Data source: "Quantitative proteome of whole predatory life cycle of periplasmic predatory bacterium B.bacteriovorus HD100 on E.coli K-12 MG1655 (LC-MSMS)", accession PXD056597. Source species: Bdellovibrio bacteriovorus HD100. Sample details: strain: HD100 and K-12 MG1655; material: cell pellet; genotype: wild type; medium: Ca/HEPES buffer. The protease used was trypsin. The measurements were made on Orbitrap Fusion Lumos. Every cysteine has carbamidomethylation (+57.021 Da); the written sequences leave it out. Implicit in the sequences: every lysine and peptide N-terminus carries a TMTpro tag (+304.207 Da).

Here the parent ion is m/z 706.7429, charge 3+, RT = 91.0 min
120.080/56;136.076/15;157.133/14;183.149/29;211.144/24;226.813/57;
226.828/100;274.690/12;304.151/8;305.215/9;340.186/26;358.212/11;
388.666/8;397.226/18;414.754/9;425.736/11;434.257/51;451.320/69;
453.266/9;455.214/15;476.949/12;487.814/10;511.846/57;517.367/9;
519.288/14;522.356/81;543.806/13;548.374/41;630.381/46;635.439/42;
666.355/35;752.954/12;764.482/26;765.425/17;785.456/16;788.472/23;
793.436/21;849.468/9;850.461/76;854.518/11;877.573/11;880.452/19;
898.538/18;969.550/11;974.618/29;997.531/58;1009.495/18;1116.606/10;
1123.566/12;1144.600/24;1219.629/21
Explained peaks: y1 at 451.320 | y2 at 522.356 | y3 at 635.439 | y4 at 764.482 | y5 at 877.573 | y6 at 974.618 | y6++ at 487.814 | b1 at 434.257 | b3 at 630.381 | b4 at 793.436 | b5 at 850.461 | b6 at 997.531 | b7 at 1144.600 | y11-H2O++ at 785.456 | a7 at 1116.606 | PL-CO internal at 183.149 | PL internal at 211.144 | PLE internal at 340.186 | FPL internal at 358.212 | Imm-F at 120.080 | Imm-Y at 136.076 | tag ion at 305.215
Top candidate: EPVYGFFPLEIAK
Confidence in the match: high
Calculated monoisotopic mass: 2117.2058 Da | Mass error: +0.5 ppm | Explained intensity: 55% | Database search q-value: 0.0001 | Neutral mass: 2117.207 Da | Residues whose order the peaks leave open: P2-V3